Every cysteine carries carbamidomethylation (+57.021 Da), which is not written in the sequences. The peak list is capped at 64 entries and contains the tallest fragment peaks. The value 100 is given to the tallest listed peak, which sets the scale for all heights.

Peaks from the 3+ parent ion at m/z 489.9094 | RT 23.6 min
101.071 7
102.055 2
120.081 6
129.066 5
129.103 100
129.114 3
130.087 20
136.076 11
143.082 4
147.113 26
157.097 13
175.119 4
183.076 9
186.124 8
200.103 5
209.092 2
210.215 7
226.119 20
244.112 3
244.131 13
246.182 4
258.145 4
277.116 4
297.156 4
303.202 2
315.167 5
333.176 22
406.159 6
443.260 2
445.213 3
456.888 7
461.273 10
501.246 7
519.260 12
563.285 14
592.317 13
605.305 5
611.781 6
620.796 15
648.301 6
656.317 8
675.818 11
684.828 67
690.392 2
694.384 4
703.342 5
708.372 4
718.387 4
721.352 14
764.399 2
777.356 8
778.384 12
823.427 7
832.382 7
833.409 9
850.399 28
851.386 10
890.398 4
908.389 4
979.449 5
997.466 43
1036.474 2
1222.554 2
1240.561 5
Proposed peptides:
1) VGADKFEEMKGEK, probability 99%
Modifications: none
Molecular formula: C63H102N16O22S
Monoisotopic mass: 1466.7075 Da
Precursor mass error: -0.8 ppm
Matched intensity: 71%
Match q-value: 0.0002
Protein: Rubrerythrin (Rr) (CD630_14740, Q18BZ4)
Measured neutral mass: 1466.706 Da
Residues whose order the peaks leave open: G11-E12
Peak annotations:
GA-28 internal	101.071
E immonium	102.055
F immonium	120.081
GA internal	129.066
a2	129.103
y1-17	130.087
y1	147.113
b2	157.097
KG internal	186.124
DK internal	244.131
y2-18	258.145
y3-18	315.167
y3	333.176
FEE internal	406.159
y4-18	443.260
y12^3	456.888
y4	461.273
y9^2	563.285
y5	592.317
y10^2	620.796
y11^2	656.317
y12-18^2	675.818
y12^2	684.828
y6-18	703.342
y6	721.352
y7-18	832.382
y7	850.399
y8-18	979.449
y8	997.466

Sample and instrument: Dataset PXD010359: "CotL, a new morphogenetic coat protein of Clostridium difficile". The sample under study is from Clostridioides difficile 630. Sample conditions: strain: 630; material: spores; extract: total spore proteins, urea 8 M. The proteins were cleaved with trypsin. How were the spectra acquired? On Q Exactive HF, using HCD.